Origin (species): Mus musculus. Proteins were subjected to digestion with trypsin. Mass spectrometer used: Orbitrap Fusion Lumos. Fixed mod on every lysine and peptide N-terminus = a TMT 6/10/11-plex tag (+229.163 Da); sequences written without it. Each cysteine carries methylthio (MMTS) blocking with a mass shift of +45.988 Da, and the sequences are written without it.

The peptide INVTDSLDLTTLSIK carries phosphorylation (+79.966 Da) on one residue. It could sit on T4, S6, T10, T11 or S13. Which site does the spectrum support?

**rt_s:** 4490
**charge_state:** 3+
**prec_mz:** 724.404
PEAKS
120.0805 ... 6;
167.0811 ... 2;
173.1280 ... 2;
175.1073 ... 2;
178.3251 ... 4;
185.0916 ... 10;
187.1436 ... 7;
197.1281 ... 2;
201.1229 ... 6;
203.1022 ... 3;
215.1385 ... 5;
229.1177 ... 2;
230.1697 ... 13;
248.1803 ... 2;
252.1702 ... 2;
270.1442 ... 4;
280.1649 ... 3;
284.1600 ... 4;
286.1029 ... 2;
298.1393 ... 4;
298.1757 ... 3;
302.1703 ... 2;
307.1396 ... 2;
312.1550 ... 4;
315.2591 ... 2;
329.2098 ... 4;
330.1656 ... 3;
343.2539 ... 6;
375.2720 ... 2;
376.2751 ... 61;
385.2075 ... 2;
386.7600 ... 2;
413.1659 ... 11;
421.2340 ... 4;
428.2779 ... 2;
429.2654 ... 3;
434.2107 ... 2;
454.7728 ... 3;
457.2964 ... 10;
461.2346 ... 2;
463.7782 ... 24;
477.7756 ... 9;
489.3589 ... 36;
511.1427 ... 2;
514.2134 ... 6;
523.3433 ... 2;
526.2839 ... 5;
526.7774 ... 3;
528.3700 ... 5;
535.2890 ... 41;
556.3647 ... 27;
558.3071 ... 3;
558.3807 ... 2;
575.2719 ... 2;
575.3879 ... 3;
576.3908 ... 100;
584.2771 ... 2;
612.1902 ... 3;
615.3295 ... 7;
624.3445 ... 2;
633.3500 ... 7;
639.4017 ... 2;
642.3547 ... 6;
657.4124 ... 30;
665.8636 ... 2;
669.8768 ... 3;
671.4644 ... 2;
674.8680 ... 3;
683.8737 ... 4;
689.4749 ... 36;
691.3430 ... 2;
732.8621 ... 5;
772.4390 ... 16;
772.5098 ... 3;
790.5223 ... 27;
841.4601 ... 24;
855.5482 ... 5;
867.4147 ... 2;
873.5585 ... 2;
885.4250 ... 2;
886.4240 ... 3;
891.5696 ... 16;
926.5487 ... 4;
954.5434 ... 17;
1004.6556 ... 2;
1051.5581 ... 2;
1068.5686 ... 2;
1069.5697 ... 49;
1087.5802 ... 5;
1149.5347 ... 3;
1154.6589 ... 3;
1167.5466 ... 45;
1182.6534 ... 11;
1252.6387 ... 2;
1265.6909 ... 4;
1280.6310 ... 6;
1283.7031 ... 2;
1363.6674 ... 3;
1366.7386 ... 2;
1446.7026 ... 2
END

b4+ at 657.4124 and b5+ at 772.4390 will fit S6 but will not fit T4. With the modification on S6 there is a fit to y6+ at 891.5696, b8+ at 1167.5466 and b9+ at 1280.6310; with it on T10 there is not. What is seen for y5+ at 790.5223, y6+ at 891.5696 and b8+ at 1167.5466 fits S6 and does not fit T11. S6 is the modified position, so the peptide reads INVTDS[Phospho]LDLTTLSIK.

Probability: 99%
Peak labels: 173.13 int(VT-CO); 175.11 int(TT-CO); 185.09 int(TT-H2O); 187.14 int(LT-CO); 197.13 int(LT-H2O); 201.12 int(VT); 203.10 int(TT); 215.14 int(LT); 229.12 int(LD); 230.17 whole tag; 284.16 int(TLS-H2O); 302.17 int(TLS); 312.16 int(DLT-H2O); 315.26 a1+; 330.17 int(DLT); 343.25 b1+; 376.28 y1+; 386.76 y5-H2O++; 457.30 b2+; 489.36 y2+; 511.14 int(DS[Phospho]LD); 528.37 a3+; 556.36 b3+; 558.38 y3-H2O+; 576.39 y3+; 639.40 b4-H2O+; 657.41 b4+; 671.46 y4-H2O+; 689.47 y4+; 772.44 b5+; 772.51 y5-H2O+; 790.52 y5+; 841.46 b6-H3PO4+; 873.56 y6-H2O+; 891.57 y6+; 954.54 b7-H3PO4+; 1004.66 y7+; 1069.57 b8-H3PO4+; 1149.53 b8-H2O+; 1167.55 b8+; 1182.65 b9-H3PO4+; 1252.64 a9+; 1280.63 b9+; 1283.70 b10-H3PO4+; 1363.67 b10-H2O+